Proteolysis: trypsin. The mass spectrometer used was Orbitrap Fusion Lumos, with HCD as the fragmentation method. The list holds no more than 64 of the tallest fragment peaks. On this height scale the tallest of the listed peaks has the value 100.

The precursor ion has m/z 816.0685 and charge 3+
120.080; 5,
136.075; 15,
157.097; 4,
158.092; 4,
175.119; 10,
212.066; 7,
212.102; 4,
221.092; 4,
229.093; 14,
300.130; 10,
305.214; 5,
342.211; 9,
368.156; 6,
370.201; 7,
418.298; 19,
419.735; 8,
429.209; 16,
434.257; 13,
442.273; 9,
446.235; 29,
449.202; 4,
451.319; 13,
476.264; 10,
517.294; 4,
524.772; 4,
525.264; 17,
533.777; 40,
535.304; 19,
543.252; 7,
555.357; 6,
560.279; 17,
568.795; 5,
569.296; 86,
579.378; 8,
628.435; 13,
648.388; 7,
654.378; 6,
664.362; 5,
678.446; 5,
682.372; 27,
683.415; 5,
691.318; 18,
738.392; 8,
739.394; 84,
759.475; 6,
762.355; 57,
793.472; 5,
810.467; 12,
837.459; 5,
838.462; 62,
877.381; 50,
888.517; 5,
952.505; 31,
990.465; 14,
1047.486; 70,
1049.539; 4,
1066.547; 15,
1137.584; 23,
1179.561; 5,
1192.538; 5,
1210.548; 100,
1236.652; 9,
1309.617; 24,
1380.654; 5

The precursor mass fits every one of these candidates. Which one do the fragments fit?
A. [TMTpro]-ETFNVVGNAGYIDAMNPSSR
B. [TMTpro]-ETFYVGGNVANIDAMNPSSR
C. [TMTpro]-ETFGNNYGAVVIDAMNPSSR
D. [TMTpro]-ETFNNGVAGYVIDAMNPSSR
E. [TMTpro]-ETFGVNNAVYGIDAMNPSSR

E, that is, [TMTpro]-ETFGVNNAVYGIDAMNPSSR. Counting the matched b and y ions gives 12 for A, 10 for B, 11 for C, 14 for D and 20 for E.

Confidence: secure, 99%
Peaks accounted for: imm(F) at 120.080; imm(Y) at 136.075; GV internal at 157.097; y1-NH3+ at 158.092; y1+ at 175.119; NP internal at 212.102; YG internal at 221.092; NN internal at 229.093; NNA internal at 300.130; intact tag at 305.214; y4-NH3+ at 429.209; b1+ at 434.257; y4+ at 446.235; YGID internal at 449.202; b2-H2O+ at 517.294; b2+ at 535.304; y5-NH3+ at 543.252; y5+ at 560.279; a3+ at 654.378; b3-H2O+ at 664.362; b3+ at 682.372; y6+ at 691.318; b4+ at 739.394; y7+ at 762.355; a5+ at 810.467; b5+ at 838.462; y8+ at 877.381; b6+ at 952.505; y9+ at 990.465; y10+ at 1047.486; b7+ at 1066.547; b8+ at 1137.584; y11-H2O+ at 1192.538; y11+ at 1210.548; b9+ at 1236.652; y12+ at 1309.617; y13+ at 1380.654